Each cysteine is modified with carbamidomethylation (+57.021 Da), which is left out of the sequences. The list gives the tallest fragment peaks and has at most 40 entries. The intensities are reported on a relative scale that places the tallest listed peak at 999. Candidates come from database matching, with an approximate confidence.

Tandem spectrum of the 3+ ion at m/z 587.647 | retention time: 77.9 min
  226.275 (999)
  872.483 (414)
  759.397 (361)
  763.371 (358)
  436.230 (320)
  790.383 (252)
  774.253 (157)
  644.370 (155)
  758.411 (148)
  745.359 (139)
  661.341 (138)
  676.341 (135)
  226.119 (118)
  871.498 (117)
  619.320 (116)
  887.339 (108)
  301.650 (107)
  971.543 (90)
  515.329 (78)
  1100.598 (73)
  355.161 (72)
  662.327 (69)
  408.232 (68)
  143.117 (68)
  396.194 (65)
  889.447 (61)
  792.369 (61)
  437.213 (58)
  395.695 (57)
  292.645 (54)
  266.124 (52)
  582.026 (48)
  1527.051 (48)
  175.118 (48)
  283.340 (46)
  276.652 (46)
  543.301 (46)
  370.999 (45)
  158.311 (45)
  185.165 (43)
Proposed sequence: HQGLPQEVLN(deam)ENLLR (prob. 0.98)
Monoisotopic mass: 1759.9217 Da; Intensity explained: 41%; Bonds covered: 9 of 14; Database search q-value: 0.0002; Protein's organism: Bos taurus; Residues whose order the peaks leave open: H1-Q2, G3-L4, P5-Q6, N12-L14
Peak assignments:
175.118 → y1
515.329 → y4
644.370 → y5
759.397 → y6
872.483 → y7
971.543 → y8
1100.598 → y9
266.124 → b2
436.230 → b4
661.341 → b6
790.383 → b7
395.695 → b7++
889.447 → b8
408.232 → a4
355.161 → internal PQE

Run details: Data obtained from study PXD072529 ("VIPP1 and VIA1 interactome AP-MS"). The study's record names Synechocystis sp. PCC 6803 and Chlamydomonas reinhardtii. The sample: extract: co-immunoprecipitation eluate, in-gel trypsin digest. Digestion: trypsin. The experiment used HCD for fragmentation.